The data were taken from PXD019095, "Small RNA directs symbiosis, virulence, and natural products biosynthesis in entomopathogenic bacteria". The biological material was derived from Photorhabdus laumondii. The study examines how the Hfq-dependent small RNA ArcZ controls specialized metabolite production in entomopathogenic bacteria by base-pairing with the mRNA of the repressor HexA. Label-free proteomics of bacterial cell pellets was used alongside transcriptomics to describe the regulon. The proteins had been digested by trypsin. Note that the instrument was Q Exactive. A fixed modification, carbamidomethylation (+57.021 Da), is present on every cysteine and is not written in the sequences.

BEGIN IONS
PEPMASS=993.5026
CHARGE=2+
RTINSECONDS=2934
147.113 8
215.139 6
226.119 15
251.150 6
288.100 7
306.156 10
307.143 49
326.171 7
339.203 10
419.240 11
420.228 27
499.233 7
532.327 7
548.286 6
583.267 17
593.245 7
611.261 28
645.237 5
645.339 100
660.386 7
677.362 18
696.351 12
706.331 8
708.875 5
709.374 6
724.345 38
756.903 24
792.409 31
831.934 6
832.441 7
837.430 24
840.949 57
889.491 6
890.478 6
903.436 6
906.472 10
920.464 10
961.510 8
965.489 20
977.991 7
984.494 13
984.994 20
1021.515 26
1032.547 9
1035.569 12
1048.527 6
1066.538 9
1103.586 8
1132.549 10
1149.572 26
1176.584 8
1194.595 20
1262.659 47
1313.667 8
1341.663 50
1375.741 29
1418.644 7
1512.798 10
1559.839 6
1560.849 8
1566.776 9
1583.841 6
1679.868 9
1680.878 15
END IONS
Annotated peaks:
| m/z | ion |
|---|---|
| 147.113 | y1 +K |
| 307.143 | y2 +C |
| 420.228 | y3 +L |
| 548.286 | y4 +Q |
| 645.339 | y5 +P |
| 792.409 | y6 +F |
| 920.464 | y7 +Q |
| 1021.515 | y8 +T |
| 1149.572 | y9 +Q |
| 1262.659 | y10 +L |
| 1375.741 | y11 +L |
| 1512.798 | y12 +H |
| 756.903 | y12^2 |
| 1583.841 | y13 +A |
| 1680.878 | y14 +P |
| 840.949 | y14^2 |
| 906.472 | y15^2 +M |
| 611.261 | b6 |
| 724.345 | b7 +L |
| 837.430 | b8 +L |
| 965.489 | b9 +Q |
| 1066.538 | b10 +T |
| 1194.595 | b11 +Q |
| 1341.663 | b12 +F |
| 1566.776 | b14 +PQ |
| 1679.868 | b15 +L |
| 903.436 | y7-NH3 |
| 1132.549 | y9-NH3 |
| 832.441 | y14-NH3^2 |
| 288.100 | b3-H2O |
| 593.245 | b6-H2O |
| 706.331 | b7-H2O |
| 1048.527 | b10-H2O |
| 1176.584 | b11-H2O |
| 583.267 | a6 |
| 696.351 | a7 |
| 1313.667 | a12 |
| 984.494 | parent-H2O^2 |
| 984.994 | parent-NH3^2 |
| 226.119 | int(PQ) |
| 251.150 | int(HL) |
| 306.156 | int(PAH) |
| 339.203 | int(PQL) |
| 419.240 | int(PAHL) |
| 499.233 | int(PQLC) |
| 532.327 | int(PAHLL) |
| 660.386 | int(PAHLLQ) |
What it could be:
#1 SSMPAHLLQTQFPQLCK (confidence 99%)
Modified residues: only the fixed ones
Precursor mass error: +2.2 ppm
Matched intensity: 87%
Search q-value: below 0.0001
Stretches of unproven order: none